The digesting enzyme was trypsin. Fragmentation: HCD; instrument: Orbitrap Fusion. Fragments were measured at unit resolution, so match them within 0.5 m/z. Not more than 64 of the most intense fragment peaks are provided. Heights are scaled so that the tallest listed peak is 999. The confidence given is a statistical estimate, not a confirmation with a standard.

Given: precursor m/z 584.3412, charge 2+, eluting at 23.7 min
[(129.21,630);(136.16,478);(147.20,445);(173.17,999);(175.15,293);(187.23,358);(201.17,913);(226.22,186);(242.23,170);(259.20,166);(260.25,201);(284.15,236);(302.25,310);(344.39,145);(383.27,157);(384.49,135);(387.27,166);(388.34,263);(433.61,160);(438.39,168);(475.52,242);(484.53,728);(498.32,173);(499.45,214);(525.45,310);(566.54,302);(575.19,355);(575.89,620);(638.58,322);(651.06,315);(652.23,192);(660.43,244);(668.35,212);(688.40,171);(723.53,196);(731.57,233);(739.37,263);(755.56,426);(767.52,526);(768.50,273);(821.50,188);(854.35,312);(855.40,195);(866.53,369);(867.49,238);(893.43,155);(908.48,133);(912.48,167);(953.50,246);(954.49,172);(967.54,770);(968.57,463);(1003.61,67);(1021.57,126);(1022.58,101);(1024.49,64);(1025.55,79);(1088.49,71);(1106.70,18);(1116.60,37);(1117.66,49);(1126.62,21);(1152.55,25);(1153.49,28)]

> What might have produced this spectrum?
{"AETVELHKLK": 0.99}

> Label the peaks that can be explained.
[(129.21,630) [y1-H2O];(136.16,478) [none];(147.20,445) [y1];(173.17,999) [a2];(175.15,293) [none];(187.23,358) [none];(201.17,913) [b2];(226.22,186) [none];(242.23,170) [y2-H2O];(259.20,166) [none];(260.25,201) [y2];(284.15,236) [b3-H2O];(302.25,310) [b3];(344.39,145) [none];(383.27,157) [b4-H2O];(384.49,135) [none];(387.27,166) [none];(388.34,263) [y3];(433.61,160) [none];(438.39,168) [none];(475.52,242) [y8-H2O++];(484.53,728) [y8++];(498.32,173) [none];(499.45,214) [none];(525.45,310) [y4];(566.54,302) [none];(575.19,355) [prec-H2O++];(575.89,620) [none];(638.58,322) [y5];(651.06,315) [none];(652.23,192) [none];(660.43,244) [none];(668.35,212) [none];(688.40,171) [none];(723.53,196) [none];(731.57,233) [none];(739.37,263) [none];(755.56,426) [none];(767.52,526) [y6];(768.50,273) [y6 13C];(821.50,188) [none];(854.35,312) [none];(855.40,195) [none];(866.53,369) [y7];(867.49,238) [y7 13C];(893.43,155) [none];(908.48,133) [b8];(912.48,167) [none];(953.50,246) [none];(954.49,172) [none];(967.54,770) [y8];(968.57,463) [y8 13C];(1003.61,67) [b9-H2O];(1021.57,126) [b9];(1022.58,101) [b9 13C];(1024.49,64) [none];(1025.55,79) [none];(1088.49,71) [none];(1106.70,18) [none];(1116.60,37) [none];(1117.66,49) [none];(1126.62,21) [none];(1152.55,25) [none];(1153.49,28) [none]]